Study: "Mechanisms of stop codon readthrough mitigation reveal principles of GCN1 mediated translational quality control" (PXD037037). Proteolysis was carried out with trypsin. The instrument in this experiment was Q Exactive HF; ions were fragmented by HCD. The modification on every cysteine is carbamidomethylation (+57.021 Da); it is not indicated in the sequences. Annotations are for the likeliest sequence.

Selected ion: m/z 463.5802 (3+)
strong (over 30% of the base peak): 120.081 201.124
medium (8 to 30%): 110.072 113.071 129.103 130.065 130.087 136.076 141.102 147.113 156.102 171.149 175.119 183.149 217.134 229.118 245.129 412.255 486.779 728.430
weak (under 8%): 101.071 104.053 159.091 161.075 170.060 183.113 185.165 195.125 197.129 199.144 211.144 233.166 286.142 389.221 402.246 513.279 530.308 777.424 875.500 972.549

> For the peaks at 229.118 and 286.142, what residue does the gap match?
The interval measures 57.024 and matches glycine (G), residue mass 57.021.

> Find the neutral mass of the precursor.
Result 1387.719 Da; calc: (m/z − 1.00728) × 3.

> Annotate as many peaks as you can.
147.113 [y1]; 412.255 [y4]; 728.430 [y7]; 875.500 [y8]; 972.549 [y9]; 486.779 [y9^2]; 229.118 [b2]; 286.142 [b3]; 129.103 [y1-H2O]; 130.087 [y1-NH3]; 201.124 [a2]; 217.134 [internal PF-CO]; 245.129 [internal PF]; 104.053 [Imm-M]; 120.081 [Imm-F]

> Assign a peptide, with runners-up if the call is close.
  DIGMPFSTKPPAK (99%)

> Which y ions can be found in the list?
y1, y4, y7, y8 and y9.

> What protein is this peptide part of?
HTH cro/C1-type domain-containing protein (mbf-1, Q9XTV4, Caenorhabditis elegans), residues 143 to 155.

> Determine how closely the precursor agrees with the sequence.
Referenced to the computed m/z of 463.5796, the error is +1.3 ppm.

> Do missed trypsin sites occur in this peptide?
No.